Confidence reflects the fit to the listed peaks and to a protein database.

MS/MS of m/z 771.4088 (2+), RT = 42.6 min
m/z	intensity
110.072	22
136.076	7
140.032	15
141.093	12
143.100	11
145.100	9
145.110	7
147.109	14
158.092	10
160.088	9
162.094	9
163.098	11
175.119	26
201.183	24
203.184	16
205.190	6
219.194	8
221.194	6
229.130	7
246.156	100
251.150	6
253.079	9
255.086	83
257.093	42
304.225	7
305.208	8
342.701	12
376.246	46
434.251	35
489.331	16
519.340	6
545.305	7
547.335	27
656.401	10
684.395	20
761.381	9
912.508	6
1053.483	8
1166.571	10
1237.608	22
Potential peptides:
* [+304.2054]-ALYESELADAR - 99%
Modified residues: an iTRAQ 8-plex tag on the N-terminus
Mass error: -0.6 ppm
Matched intensity: 34%
Bonds covered: 6 of 10
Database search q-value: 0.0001
Protein match: Lamin-B2 (LMNB2, Q03252)
Location: 94-104
Species: Homo sapiens
Order not fixed by the main ion series: Y3-E4, S5-E6, L7-D9
Identified fragments:
136.076  imm Y
158.092  y1-NH3
175.119  y1
229.130  y2-NH3
246.156  y2
376.246  b1
489.331  b2
545.305  y5
761.381  y7
1053.483  y9
1166.571  y10

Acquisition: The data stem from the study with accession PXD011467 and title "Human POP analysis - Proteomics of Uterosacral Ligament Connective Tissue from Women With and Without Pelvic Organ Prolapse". The sample was obtained from Homo sapiens. The sample: material: uterosacral ligament connective tissue. Protease: trypsin. The peptides were measured on Q Exactive.